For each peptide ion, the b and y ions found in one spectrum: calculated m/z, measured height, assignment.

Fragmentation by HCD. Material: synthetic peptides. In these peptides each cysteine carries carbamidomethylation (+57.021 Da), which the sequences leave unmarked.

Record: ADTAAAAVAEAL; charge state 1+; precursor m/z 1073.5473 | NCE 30
132.102   1 = y1
203.139   2 = y2
288.119   11 = b3
359.156   20 = b4
403.219   2 = y4
430.193   42 = b5
501.230   87 = b6
502.287   1 = y5
572.267   100 = b7
671.336   38 = b8
742.373   18 = b9
871.416   7 = b10

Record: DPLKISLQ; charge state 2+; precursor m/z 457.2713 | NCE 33
147.076   100 = y1
213.087   16 = b2
260.160   11 = y2
326.171   10 = b3
327.695   1 = b6²⁺
347.193   2 = y3
399.758   14 = y7²⁺
454.266   4 = b4
460.277   2 = y4
567.350   4 = b5
588.372   11 = y5
654.382   8 = b6
701.456   9 = y6
767.466   3 = b7

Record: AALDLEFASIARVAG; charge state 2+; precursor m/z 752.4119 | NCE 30
143.081   22 = b2
147.076   3 = y2
246.145   3 = y3
256.166   15 = b3
371.193   57 = b4
402.246   15 = y4
473.283   32 = y5
484.277   15 = b5
586.367   18 = y6
613.319   15 = b6
629.843   9 = b12²⁺
673.399   64 = y7
744.436   69 = y8
760.388   8 = b7
831.425   3 = b8
891.505   100 = y9
918.457   2 = b9
1020.547   75 = y10
1102.578   4 = b11
1133.631   26 = y11
1248.658   30 = y12
1258.679   4 = b12
1361.742   4 = y13

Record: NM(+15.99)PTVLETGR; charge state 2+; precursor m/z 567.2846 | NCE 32
175.119   1 = y1
232.140   1 = y2
262.086   22 = b2
333.188   6 = y3
436.745   11 = y8²⁺
462.231   6 = y4
510.263   2 = y9²⁺
575.315   16 = y5
674.383   9 = y6
775.431   8 = y7
872.484   100 = y8

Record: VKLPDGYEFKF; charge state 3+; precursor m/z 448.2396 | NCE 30
166.086   28 = y1
228.171   36 = b2
277.171   21 = b5²⁺
294.181   100 = y2
341.255   32 = b3
367.181   10 = y5²⁺
441.250   58 = y3
501.732   23 = y8²⁺
570.292   78 = y4
610.356   30 = b6
622.322   11 = y10²⁺
733.356   8 = y5
773.419   7 = b7
790.377   13 = y6
905.404   7 = y7
1002.457   30 = y8

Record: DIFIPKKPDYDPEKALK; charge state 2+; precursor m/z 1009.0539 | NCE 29
147.113   6 = y1
229.118   37 = b2
260.197   5 = y2
331.234   15 = y3
376.187   100 = b3
459.329   11 = y4
489.271   13 = b4
652.348   11 = y11²⁺
685.424   81 = y6
764.922   81 = y13²⁺
800.451   3 = y7
821.464   12 = y14²⁺
842.513   14 = b7
843.940   13 = b14²⁺
879.459   26 = b15²⁺
894.998   9 = y15²⁺
936.001   25 = b16²⁺
951.540   13 = y16²⁺
963.515   9 = y8
1054.593   8 = b9
1175.594   46 = y10
1303.689   8 = y11
1332.683   23 = b11
1528.837   23 = y13

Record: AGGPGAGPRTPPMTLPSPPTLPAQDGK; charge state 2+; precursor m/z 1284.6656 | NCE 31
319.161   8 = y3
447.220   8 = y4
615.310   100 = y6
721.374   8 = b9
728.394   12 = y7
822.422   12 = b10
926.494   8 = y9
977.514   8 = b21²⁺
1023.547   52 = y10
1051.059   4 = y20²⁺
1147.568   8 = b13
1183.102   16 = b25²⁺
1207.632   28 = y12
1220.636   12 = y25²⁺
1248.615   4 = b14
1361.699   40 = b15
1545.784   28 = b17
1954.021   8 = b21

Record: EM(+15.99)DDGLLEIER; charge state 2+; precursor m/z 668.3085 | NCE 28
175.119   14 = y1
277.085   9 = b2
304.162   27 = y2
417.246   42 = y3
507.139   1 = b4
546.288   74 = y4
603.787   3 = y10²⁺
659.372   100 = y5
677.245   4 = b6
772.456   16 = y6
790.329   1 = b7
829.478   46 = y7
944.505   21 = y8
1059.532   55 = y9

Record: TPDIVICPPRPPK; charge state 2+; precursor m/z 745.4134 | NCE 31
147.113   15 = y1
199.108   8 = b2
244.166   3 = y2
314.135   47 = b3
341.218   14 = y3
426.231   4 = y7²⁺
427.219   50 = b4
497.319   2 = y4
526.287   44 = b5
532.308   2 = y9²⁺
575.308   5 = b10²⁺
588.850   4 = y10²⁺
594.372   8 = y5
623.834   8 = b11²⁺
639.371   14 = b6
646.363   4 = y11²⁺
672.361   2 = b12²⁺
691.425   100 = y6
694.890   11 = y12²⁺
799.402   7 = b7
851.456   77 = y7
964.540   85 = y8
1063.608   58 = y9
1149.609   9 = b10
1176.692   9 = y10
1246.661   3 = b11
1291.719   11 = y11

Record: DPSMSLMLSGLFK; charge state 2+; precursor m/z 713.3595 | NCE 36
147.113   22 = y1
213.087   57 = b2
294.181   55 = y2
300.119   100 = b3
407.265   15 = y3
431.159   7 = b4
464.287   40 = y4
518.192   12 = b5
551.319   67 = y5
631.276   7 = b6
664.403   49 = y6
762.316   5 = b7
795.443   52 = y7
875.400   2 = b8
908.527   33 = y8
995.559   67 = y9
1126.600   23 = y10
1213.632   24 = y11